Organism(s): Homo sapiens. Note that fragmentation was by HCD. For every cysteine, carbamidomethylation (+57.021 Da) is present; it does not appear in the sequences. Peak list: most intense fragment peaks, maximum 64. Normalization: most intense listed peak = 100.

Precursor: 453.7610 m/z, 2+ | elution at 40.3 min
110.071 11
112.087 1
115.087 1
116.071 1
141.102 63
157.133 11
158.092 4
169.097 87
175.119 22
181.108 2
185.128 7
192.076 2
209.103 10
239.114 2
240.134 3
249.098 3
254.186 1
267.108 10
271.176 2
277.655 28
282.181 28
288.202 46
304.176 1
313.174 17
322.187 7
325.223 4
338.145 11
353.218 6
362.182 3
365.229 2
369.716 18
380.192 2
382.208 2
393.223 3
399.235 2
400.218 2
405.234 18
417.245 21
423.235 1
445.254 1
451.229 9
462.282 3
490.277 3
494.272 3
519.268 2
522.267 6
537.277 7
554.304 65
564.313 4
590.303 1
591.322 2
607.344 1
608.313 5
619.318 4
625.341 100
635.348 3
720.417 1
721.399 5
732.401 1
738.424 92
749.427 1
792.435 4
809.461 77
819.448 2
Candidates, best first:
1) PALAHELR	99%
Modified residues: none
Matched intensity: 95%
Bonds covered: 7 of 7
Stretches of unproven order: none
Interpreted peaks: 175.119 is y1 | 288.202 is y2 | 417.245 is y3 | 554.304 is y4 | 277.655 is y4^2 | 625.341 is y5 | 313.174 is y5^2 | 738.424 is y6 | 369.716 is y6^2 | 809.461 is y7 | 405.234 is y7^2 | 169.097 is b2 | 282.181 is b3 | 353.218 is b4 | 490.277 is b5 | 619.318 is b6 | 732.401 is b7 | 158.092 is y1-NH3 | 271.176 is y2-NH3 | 399.235 is y3-H2O | 400.218 is y3-NH3 | 537.277 is y4-NH3 | 608.313 is y5-NH3 | 720.417 is y6-H2O | 721.399 is y6-NH3 | 792.435 is y7-NH3 | 141.102 is a2 | 254.186 is a3 | 325.223 is a4 | 462.282 is a5 | 591.322 is a6 | 157.133 is int. AL-CO | 181.108 is int. AH-CO | 185.128 is int. AL | 209.103 is int. AH | 239.114 is int. HE-CO | 249.098 is int. HE-H2O | 267.108 is int. HE | 322.187 is int. LAH | 338.145 is int. AHE | 362.182 is int. HEL-H2O | 380.192 is int. HEL | 393.223 is int. ALAH | 451.229 is int. LAHE | 110.071 is immonium H | 112.087 is immonium R-NH3